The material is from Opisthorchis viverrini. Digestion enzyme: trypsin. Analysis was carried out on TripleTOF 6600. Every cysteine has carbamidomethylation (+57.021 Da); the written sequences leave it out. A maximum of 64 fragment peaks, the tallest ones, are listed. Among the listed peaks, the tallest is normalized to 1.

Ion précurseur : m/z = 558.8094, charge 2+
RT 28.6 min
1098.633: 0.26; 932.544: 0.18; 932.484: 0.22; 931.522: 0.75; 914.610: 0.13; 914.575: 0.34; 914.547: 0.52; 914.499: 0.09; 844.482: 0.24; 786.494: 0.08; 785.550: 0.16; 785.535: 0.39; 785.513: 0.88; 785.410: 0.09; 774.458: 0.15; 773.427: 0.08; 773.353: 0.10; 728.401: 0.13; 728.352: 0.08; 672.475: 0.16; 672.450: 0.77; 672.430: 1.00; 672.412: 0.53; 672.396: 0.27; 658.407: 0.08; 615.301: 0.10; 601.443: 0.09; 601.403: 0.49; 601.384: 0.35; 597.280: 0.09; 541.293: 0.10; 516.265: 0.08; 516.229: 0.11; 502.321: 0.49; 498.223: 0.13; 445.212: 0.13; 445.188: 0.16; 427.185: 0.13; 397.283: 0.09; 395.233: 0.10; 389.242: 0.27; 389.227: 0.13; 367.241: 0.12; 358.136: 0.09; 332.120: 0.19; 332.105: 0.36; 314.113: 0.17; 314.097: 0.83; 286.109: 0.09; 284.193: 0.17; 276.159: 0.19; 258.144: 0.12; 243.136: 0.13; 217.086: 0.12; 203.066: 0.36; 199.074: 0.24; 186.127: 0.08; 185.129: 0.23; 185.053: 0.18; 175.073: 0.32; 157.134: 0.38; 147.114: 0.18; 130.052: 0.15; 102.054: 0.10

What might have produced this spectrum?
{"DSELAVLIEK": 0.99}

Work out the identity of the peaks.
102.054 imm. E, 147.114 y1, 157.134 internal LA-28, 175.073 a2, 185.053 b2-18, 185.129 internal LA, 203.066 b2, 258.144 y2-18, 276.159 y2, 314.097 b3-18, 332.105 b3, 389.242 y3, 397.283 internal LAVL, 427.185 b4-18, 445.188 b4, 498.223 b5-18, 502.321 y4, 516.229 b5, 597.280 b6-18, 601.384 y5, 615.301 b6, 672.430 y6, 785.513 y7, 914.547 y8

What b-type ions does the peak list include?
b2, b3, b4, b5 and b6.

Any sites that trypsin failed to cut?
None.